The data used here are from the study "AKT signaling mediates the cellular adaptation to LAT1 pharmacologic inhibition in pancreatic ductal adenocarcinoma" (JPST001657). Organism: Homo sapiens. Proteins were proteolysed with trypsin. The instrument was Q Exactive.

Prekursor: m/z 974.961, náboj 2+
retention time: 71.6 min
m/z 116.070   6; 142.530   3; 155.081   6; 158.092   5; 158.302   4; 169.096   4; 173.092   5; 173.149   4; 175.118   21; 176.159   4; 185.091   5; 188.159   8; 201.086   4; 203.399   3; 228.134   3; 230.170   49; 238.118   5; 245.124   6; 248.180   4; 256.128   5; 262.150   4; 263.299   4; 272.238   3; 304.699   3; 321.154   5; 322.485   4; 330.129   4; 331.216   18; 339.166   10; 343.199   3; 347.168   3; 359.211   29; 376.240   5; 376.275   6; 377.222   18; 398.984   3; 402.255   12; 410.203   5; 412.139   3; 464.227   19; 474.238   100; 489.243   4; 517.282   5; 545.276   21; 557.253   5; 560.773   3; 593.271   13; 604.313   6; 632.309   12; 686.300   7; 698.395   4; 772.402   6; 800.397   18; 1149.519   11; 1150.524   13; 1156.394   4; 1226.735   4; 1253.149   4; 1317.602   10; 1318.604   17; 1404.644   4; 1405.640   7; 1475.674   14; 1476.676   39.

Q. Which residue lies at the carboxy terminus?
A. Arginine, symbol R.

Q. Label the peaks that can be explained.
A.
155.08  int PG
158.09  y1-NH3
169.10  int PA
173.09  int TA
175.12  y1
185.09  int SP
201.09  int AE
230.17  whole tag
238.12  int ASP-H2O
245.12  y2-NH3
256.13  int ASP
262.15  y2
330.13  int AEE
331.22  a1
359.21  b1
464.23  y4
474.24  b2
517.28  a3
545.28  b3
557.25  int PGTTAE
593.27  y5
604.31  a4
632.31  b4
772.40  a6
800.40  b6
1149.52  y11
1150.52  y11 isotope
1317.60  y13
1404.64  y14
1405.64  y14 isotope
1475.67  y15

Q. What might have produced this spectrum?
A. (tmt)-EN(deam)ASPAPGTTAEEAMSR, 99%

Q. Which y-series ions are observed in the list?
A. y1, y2, y4, y5, y11, y13, y14 and y15.

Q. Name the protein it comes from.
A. Large proline-rich protein BAG6 (BAG6, P46379), residues 970 to 986.

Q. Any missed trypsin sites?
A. None.

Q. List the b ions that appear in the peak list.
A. b1, b2, b3, b4 and b6.